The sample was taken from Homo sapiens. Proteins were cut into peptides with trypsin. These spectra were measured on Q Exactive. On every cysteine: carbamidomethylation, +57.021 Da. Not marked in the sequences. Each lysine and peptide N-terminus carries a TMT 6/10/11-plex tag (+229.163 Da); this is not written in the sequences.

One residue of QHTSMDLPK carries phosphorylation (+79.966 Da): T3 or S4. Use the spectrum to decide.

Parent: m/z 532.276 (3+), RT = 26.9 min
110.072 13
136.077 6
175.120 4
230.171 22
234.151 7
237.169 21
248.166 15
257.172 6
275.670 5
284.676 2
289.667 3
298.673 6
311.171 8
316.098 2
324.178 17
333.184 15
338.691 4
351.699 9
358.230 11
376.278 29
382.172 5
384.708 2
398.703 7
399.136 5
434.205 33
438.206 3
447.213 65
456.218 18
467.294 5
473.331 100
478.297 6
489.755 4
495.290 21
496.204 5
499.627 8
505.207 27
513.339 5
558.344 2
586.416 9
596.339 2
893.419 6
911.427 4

Localized to S4: QHTS[+79.9663]MDLPK. The signal assigned to b3++ at 298.673 and b3 at 596.339 is compatible with S4 and not with T3.

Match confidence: 98%
Fragment ions:
m/z 473.331: y2
m/z 376.278: y1
m/z 505.207: b6++
m/z 230.171: intact tag
m/z 237.169: y2++
m/z 495.290: b2
m/z 456.218: b6-H3PO4++
m/z 333.184: b4-H3PO4++
m/z 110.072: imm H
m/z 358.230: b1
m/z 586.416: y3
m/z 398.703: b5-H3PO4++
m/z 298.673: b3++
m/z 382.172: b4++
m/z 496.204: b6-H2O++
m/z 467.294: a2
m/z 911.427: b6-H3PO4
m/z 289.667: b3-H2O++
m/z 596.339: b3